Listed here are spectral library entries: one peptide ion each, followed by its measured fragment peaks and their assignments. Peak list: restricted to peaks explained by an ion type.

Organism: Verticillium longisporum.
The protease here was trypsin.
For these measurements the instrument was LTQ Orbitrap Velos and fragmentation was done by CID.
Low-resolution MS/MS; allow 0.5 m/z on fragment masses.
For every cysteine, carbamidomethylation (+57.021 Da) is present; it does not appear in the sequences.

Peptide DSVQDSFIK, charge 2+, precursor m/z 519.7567
761.48/100(b7-H2O) 737.50/71(y6) 510.91/36(prec-H2O++) 762.46/33(b7-H2O iso1) 609.42/32(y5)
418.87/28(y7++) 284.17/21(b3-H2O) 836.49/15(y7) 874.45/14(b8-H2O) 892.40/13(b8)
494.43/7(y4) 369.28/6(y6++) 302.10/5(b3) 545.29/4(b5) 203.07/3(b2)
175.15/3(a2) 260.35/2(y2) 407.35/2(y3)
Confidence: secure

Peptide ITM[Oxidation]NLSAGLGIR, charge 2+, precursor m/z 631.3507
673.63/100(y7) 589.24/37(b5) 572.36/36(b5-NH3) 345.47/35(y3) 515.43/27(y5)
622.73/21(prec-H2O++) 900.64/18(y9) 458.52/13(y4) 586.52/13(y6) 659.45/11(b6-NH3)
917.62/9(b9) 516.36/6(y5 iso1) 571.31/6(b5-H2O) 476.17/4(b4) 459.55/4(y4 iso1)
524.59/3(y10++) 288.39/3(y2) 804.53/3(b8)
Confidence: secure

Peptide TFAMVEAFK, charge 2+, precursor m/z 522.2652
795.45/100(y7) 221.19/33(a2) 249.15/24(b2) 724.40/15(y6) 593.54/14(y5)
320.06/11(b3) 494.32/10(y4) 365.30/4(y3) 294.24/3(y2) 897.39/2(b8)
476.37/2(y4-H2O) 451.29/2(b4) 879.35/2(b8-H2O) 898.53/1(b8 iso1)
Confidence: secure